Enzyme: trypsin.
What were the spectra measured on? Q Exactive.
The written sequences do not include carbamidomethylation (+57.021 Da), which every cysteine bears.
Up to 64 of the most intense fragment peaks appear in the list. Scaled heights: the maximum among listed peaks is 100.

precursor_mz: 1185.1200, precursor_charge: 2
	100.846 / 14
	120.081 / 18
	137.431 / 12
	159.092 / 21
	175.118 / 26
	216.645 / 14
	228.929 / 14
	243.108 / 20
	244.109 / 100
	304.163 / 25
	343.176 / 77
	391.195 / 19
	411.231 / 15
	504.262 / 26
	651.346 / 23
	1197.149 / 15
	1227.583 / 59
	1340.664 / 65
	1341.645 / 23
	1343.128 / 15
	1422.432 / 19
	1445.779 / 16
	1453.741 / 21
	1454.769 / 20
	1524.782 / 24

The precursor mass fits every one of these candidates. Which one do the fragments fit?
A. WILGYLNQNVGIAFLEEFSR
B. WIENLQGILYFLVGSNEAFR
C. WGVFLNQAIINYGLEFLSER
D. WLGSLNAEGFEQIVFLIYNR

C: WGVFLNQAIINYGLEFLSER. b and y ion matches: 1 for A, 1 for B, 10 for C and 1 for D.

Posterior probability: 0.99
Identified fragments: b_2 = 244.109 | b_3 = 343.176 | y_11 = 1340.664 | y_10 = 1227.583 | y_1 = 175.118 | y_2 = 304.163 | y_13 = 1524.782 | y_5 = 651.346 | y_12 = 1453.741 | W immonium = 159.092 | int NQ = 243.108 | y_3 = 391.195 | F immonium = 120.081